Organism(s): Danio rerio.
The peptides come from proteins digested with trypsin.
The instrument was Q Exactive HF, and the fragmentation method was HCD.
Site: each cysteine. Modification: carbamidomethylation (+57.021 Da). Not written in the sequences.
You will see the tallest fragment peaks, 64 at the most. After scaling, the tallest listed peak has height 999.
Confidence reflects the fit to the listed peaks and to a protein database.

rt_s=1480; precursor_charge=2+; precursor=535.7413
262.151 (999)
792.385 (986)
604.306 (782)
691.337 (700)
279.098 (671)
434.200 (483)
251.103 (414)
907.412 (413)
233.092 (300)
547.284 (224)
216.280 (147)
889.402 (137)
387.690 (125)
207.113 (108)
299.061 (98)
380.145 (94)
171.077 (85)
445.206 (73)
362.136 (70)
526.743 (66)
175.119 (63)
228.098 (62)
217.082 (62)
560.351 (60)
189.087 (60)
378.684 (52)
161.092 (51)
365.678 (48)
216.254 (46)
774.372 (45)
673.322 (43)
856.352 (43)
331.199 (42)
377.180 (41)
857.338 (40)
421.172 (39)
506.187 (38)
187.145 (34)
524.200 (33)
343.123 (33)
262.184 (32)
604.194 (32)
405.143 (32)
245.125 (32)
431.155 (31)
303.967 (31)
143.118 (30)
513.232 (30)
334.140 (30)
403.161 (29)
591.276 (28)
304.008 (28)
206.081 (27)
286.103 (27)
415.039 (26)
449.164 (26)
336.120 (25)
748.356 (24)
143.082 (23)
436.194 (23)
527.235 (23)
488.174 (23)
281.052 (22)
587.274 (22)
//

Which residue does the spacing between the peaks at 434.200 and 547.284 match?
With a residue mass of 113.084, leucine or isoleucine (L/I) matches the gap of 113.084.

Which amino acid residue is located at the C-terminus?
R, that is, arginine.

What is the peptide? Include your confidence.
1. YDTSGIGDSR (confident)

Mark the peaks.
int(TS-CO) (161.092) | int(TS-H2O) (171.077) | y(1)+ (175.119) | int(TS) (189.087) | int(DT) (217.082) | y(2)-NH3+ (245.125) | a(2)+ (251.103) | y(2)+ (262.151) | b(2)+ (279.098) | b(3)-H2O+ (362.136) | y(3)+ (377.180) | b(3)+ (380.145) | y(8)-H2O++ (387.690) | y(4)+ (434.200) | y(9)-H2O++ (445.206) | b(4)-H2O+ (449.164) | b(5)-H2O+ (506.187) | b(5)+ (524.200) | y(5)+ (547.284) | y(6)-NH3+ (587.274) | y(6)+ (604.306) | y(7)-H2O+ (673.322) | y(7)+ (691.337) | y(8)-H2O+ (774.372) | y(8)+ (792.385) | y(9)-H2O+ (889.402) | y(9)+ (907.412)

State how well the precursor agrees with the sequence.
theoretical_mz=535.7411; error=+0.4 ppm.

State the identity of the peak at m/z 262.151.
m/z 262.151 is identified as y(2)+, representing the last 2 residues (SR), charge 1+.

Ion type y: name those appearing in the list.
y1, y2, y3, y4, y5, y6, y7, y8 and y9.

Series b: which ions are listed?
b2, b3 and b5.